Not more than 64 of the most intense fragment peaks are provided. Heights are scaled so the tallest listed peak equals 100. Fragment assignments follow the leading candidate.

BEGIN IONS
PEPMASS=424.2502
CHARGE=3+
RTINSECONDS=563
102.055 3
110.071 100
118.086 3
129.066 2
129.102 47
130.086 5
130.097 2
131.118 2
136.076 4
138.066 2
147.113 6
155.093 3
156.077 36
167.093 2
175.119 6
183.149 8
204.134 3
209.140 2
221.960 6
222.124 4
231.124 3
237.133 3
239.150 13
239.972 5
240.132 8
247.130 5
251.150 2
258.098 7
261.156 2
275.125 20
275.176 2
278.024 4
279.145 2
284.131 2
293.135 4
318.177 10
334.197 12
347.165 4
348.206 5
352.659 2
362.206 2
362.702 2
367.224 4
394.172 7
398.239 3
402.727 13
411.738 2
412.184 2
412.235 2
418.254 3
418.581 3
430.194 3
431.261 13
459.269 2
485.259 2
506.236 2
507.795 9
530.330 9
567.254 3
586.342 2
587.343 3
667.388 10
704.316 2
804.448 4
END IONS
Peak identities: 110.071 H immonium; 129.102 y(1)-H2O; 130.086 y(1)-NH3; 147.113 y(1); 204.134 y(2); 209.140 int(HV-CO); 237.133 int(HV); 239.150 b(2)-H2O; 240.132 b(2)-NH3; 247.130 int(HH-CO); 251.150 int(IH); 261.156 y(3); 275.125 int(HH); 318.177 y(4); 334.197 y(7)^2; 362.206 b(6)-H2O^2; 362.702 b(6)-NH3^2; 402.727 y(8)^2; 411.738 b(7)-H2O^2; 412.235 b(7)-NH3^2; 431.261 y(5); 459.269 y(9)^2; 485.259 int(PIHH); 507.795 y(10)^2; 530.330 y(6); 586.342 b(5)-H2O; 667.388 y(7); 804.448 y(8)
Likeliest peptide: QKPIHHVLGGGK
Reliability: 99%
PTMs: none; Chemical formula: C57H95N19O14; Share of listed intensity explained: 67%; Bonds covered: 10 of 11; Protein's organism: Arabidopsis thaliana; Observed mass: 1269.729 Da; Residues the ladder does not order: Q1-K2

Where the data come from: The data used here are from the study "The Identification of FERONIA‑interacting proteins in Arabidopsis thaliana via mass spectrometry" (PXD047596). Material from Arabidopsis thaliana was analysed. Digested with trypsin. Instrument and fragmentation method: Q Exactive HF-X, HCD.